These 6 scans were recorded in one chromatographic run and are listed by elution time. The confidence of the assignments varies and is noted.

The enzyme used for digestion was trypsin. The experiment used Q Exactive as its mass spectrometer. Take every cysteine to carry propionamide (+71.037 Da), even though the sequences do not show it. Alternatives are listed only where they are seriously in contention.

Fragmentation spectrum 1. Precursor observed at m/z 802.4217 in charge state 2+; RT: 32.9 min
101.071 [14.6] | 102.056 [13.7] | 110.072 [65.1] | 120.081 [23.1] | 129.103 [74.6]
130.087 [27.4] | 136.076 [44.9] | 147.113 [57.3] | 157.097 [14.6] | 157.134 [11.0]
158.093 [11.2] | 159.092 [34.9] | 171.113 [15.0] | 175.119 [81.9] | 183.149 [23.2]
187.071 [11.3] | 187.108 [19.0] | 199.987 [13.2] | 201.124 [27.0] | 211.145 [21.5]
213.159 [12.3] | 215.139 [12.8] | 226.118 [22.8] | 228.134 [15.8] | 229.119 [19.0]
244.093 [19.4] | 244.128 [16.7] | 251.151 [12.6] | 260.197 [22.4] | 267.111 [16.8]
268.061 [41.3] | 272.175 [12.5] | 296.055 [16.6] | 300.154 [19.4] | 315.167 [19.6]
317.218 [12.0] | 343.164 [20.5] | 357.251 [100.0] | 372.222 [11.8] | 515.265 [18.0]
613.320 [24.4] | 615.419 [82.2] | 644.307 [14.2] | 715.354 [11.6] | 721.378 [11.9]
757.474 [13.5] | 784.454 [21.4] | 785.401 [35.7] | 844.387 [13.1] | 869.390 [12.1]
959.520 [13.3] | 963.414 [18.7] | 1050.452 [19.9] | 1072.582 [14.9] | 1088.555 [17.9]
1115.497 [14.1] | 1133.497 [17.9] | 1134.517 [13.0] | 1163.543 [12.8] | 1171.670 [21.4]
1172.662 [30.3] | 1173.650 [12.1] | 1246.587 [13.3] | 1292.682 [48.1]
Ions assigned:
y1 +K	147.113
y2 +L	260.197
y3 +P	357.251
y9	959.520
y10 +E	1088.555
y11(2+) +H	613.320
b4	515.265
b5 +E	644.307
b6 +A	715.354
b7 +E	844.387
b10 +MTG	1133.497
b11 +I	1246.587
y1-18	129.103
y1-17	130.087
b10-18	1115.497
immonium E	102.056
immonium H	110.072
immonium Y	136.076
ID: YTIHEAEMTGIPLK isolated at M+1
Est. probability: 99%

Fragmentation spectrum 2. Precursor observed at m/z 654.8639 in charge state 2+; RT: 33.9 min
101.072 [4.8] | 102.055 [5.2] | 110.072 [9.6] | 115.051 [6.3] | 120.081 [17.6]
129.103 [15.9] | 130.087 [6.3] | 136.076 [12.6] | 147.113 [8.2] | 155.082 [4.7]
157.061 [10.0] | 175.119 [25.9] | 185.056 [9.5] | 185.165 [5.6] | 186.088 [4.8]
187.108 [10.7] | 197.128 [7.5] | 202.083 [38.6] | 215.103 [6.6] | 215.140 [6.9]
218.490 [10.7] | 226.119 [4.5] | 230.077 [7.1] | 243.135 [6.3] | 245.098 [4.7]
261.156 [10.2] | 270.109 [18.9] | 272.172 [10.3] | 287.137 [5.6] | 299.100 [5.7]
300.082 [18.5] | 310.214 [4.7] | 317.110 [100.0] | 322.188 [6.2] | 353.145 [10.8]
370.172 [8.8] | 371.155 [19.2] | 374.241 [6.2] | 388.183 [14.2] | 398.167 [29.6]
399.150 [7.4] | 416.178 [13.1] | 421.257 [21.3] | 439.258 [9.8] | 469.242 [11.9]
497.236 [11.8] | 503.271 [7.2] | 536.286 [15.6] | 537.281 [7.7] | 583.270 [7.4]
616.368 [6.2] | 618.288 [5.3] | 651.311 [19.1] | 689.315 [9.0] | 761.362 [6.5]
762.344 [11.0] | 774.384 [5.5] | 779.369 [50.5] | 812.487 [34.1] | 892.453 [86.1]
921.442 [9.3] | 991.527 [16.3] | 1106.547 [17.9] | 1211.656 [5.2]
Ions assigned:
y1 +K	147.113
y2 +N	261.156
y3 +L	374.241
y5 +LE	616.368
y7 +PV	812.487
y11	1211.656
b2 +PG	155.082
b3 +D	270.109
b4 +Q	398.167
b5 +V	497.236
y1-18	129.103
y1-17	130.087
a4	370.172
a5	469.242
immonium Q	101.072
immonium E	102.055
ID: PGDQVPVLELNK
Est. probability: 99%

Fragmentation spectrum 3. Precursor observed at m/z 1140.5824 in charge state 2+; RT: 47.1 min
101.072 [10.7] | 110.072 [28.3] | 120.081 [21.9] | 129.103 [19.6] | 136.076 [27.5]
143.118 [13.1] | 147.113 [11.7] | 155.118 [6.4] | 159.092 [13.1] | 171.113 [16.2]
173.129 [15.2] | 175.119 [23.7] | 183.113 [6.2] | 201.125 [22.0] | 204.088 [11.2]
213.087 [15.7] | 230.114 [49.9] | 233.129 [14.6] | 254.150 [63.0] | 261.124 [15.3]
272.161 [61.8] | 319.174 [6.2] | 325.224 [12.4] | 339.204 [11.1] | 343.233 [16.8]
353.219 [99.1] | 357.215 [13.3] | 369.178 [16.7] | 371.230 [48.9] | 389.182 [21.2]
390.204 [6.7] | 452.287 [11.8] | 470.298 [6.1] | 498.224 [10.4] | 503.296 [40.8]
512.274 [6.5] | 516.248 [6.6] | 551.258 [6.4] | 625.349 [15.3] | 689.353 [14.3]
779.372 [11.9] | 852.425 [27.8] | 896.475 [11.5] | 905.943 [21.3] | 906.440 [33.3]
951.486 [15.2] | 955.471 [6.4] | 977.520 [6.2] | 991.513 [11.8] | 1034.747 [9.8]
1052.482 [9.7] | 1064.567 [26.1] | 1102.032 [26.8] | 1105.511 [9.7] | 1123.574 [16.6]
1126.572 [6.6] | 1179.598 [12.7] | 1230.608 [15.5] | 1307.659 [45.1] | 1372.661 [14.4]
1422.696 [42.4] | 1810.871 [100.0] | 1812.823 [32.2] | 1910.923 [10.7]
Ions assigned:
y1 +R	175.119
y3 +SG	319.174
y4 +A	390.204
y5 +L	503.296
y7 +AD	689.353
y8 +Y	852.425
y9 +V	951.486
y10 +L	1064.567
y11 +D	1179.598
y12 +Q	1307.659
y13 +N[Deamidated]	1422.696
y16 +PYQ	1810.871
y16(2+)	905.943
y17(2+) +V	955.471
b2 +GI	171.113
b3 +T	272.161
b4 +V	371.230
b5 +V	470.298
b3-18	254.150
b4-18	353.219
b5-18	452.287
a2	143.118
a4	343.233
TV-28 internal	173.129
TV-18 internal	183.113
TV internal	201.125
PY-28 internal	233.129
PY internal	261.124
PYQ internal	389.182
immonium Q	101.072
immonium Y	136.076
y16(2+) isotope	906.440
ID: GITVVPYQN[Deamidated]QDLVYADLASGR
Est. probability: 99%

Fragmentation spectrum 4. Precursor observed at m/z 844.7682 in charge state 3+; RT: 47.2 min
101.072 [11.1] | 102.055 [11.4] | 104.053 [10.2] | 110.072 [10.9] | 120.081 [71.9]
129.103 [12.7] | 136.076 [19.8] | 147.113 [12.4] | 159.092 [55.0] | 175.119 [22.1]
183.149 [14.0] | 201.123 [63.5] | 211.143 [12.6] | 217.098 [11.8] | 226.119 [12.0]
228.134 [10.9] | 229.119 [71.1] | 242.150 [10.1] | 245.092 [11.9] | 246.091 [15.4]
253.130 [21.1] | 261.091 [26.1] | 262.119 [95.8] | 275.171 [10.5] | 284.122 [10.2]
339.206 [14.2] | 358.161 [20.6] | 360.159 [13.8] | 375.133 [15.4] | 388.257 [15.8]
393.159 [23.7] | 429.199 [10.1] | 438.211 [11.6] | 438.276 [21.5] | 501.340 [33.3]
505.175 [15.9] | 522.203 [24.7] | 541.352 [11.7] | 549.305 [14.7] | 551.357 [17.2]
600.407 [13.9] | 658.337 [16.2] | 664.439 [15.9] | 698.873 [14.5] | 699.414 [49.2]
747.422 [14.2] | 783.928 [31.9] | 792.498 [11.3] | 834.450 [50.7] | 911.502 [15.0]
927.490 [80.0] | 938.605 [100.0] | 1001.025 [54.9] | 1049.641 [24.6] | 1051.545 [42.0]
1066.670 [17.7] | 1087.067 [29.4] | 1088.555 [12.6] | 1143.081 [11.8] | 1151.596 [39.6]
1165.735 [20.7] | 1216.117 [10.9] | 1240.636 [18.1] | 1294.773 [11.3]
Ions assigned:
y1 +R	175.119
y5	541.352
y7 +GT	699.414
y9 +PD	911.502
y12 +PMT	1240.636
y13(2+) +R	698.873
y15(2+) +GL	783.928
y16(2+) +T	834.450
y17(2+) +W	927.490
y18(2+) +F	1001.025
y19(2+) +T	1051.545
y20(2+) +A	1087.067
y21(2+) +E	1151.596
y22(2+) +E	1216.117
b2 +VE	229.119
b3 +E	358.161
b4 +A	429.199
y21-17(2+)	1143.081
a2	201.123
PI-28 internal	183.149
PI internal	211.143
immonium E	102.055
immonium M	104.053
immonium F	120.081
immonium W	159.092
ID: VEEATFWTGLRPMTPDGTPIVGR isolated at M+2
Est. probability: 99%

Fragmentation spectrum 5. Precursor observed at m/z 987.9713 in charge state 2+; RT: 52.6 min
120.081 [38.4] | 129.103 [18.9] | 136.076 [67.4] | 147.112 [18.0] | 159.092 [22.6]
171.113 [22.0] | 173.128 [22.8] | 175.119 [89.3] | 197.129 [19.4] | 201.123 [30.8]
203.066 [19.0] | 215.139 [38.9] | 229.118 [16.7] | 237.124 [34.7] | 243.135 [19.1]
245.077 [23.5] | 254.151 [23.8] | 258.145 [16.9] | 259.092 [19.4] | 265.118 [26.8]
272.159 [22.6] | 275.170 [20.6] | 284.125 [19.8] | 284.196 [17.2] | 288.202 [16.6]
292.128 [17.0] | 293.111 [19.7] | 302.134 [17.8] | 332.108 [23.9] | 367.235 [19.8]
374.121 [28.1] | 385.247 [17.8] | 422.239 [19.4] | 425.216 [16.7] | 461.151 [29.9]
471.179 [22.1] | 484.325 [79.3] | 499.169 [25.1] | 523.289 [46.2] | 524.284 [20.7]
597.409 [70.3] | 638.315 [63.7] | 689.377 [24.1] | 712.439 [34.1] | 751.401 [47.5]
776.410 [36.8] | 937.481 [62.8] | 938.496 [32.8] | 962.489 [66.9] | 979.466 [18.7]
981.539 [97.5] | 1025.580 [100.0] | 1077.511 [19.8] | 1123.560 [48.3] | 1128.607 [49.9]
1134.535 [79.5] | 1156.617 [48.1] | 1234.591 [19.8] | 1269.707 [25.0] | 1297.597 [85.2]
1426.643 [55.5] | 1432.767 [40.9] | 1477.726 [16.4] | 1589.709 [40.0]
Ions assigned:
y1 +R	175.119
y6	689.377
y7 +S	776.410
y8 +W	962.489
y9 +D	1077.511
y10 +G	1134.535
y11 +Y	1297.597
y12 +E	1426.643
y13 +Y	1589.709
b2 +LG	171.113
b3 +L	284.196
b4 +T	385.247
b4-18	367.235
immonium Y	136.076
immonium W	159.092
ID: LGLTYEYGDWSGTGLWR isolated at M+1
Est. probability: 99%

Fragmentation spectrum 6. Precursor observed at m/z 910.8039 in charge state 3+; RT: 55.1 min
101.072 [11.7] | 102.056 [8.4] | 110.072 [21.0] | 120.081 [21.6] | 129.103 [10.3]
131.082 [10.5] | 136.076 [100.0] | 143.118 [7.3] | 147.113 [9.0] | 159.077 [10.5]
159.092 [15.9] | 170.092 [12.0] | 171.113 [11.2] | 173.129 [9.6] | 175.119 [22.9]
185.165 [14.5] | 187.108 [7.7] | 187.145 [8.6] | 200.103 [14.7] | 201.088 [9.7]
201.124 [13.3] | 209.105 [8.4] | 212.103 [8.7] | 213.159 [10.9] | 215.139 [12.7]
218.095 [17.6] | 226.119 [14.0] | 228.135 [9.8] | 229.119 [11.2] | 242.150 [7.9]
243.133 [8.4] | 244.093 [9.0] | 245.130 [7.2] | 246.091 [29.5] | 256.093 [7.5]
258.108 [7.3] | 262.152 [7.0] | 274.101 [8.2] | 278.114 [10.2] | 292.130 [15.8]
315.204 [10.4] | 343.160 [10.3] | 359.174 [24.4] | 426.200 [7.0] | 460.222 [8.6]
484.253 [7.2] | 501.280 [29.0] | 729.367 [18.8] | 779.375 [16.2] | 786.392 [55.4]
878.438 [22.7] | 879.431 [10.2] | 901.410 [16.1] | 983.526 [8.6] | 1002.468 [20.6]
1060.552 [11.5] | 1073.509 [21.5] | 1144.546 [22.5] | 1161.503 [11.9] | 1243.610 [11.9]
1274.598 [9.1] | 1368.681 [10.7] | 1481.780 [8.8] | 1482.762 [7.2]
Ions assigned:
y1 +R	175.119
y13	1482.762
y18(2+)	983.526
b2 +SA	159.077
a2	131.082
GGL internal	228.135
AAV internal	242.150
YGG internal	278.114
AYG internal	292.130
GGLD internal	343.160
immonium Q	101.072
immonium E	102.056
immonium H	110.072
immonium Y	136.076
ID: SAYGGLDVEIAAVIGN[Deamidated]HDTLQSLVER isolated at M+2
Est. probability: 30%
Not ruled out: SAYGGLDVEIAAVIGNHDTLQSLVER isolated at M+3 [30%]
The extra dalton could be deamidation or an isotope peak.